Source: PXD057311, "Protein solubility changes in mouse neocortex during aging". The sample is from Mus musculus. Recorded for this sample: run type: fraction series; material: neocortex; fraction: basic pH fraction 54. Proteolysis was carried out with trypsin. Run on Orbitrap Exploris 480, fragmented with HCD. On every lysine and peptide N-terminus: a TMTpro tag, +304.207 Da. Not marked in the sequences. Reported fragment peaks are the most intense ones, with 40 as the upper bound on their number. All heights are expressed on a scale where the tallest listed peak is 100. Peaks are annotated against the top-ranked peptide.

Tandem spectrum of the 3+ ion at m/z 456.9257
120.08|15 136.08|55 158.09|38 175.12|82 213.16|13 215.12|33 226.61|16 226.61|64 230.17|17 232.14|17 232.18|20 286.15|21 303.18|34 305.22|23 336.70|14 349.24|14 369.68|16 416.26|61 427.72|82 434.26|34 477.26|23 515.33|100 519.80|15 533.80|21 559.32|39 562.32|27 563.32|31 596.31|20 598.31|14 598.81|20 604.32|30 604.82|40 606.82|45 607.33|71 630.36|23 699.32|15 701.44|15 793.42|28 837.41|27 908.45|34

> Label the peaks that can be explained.
175.12: y(1) +R, 232.14: y(2) +G, 303.18: y(3) +A, 416.26: y(4) +L, 515.33: y(5) +V, 630.36: y(6) +D, 793.42: y(7) +Y, 908.45: y(8) +D, 427.72: b(4)^2+, 477.26: b(5)^2+ +V, 533.80: b(6)^2+ +L, 158.09: y(1)-NH3, 215.12: y(2)-NH3, 286.15: y(3)-NH3, 559.32: b(2)-NH3, 837.41: b(4)-NH3, 213.16: int VL, 136.08: imm. Y, 305.22: intact tag

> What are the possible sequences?
RDYDVLAGR - 0.99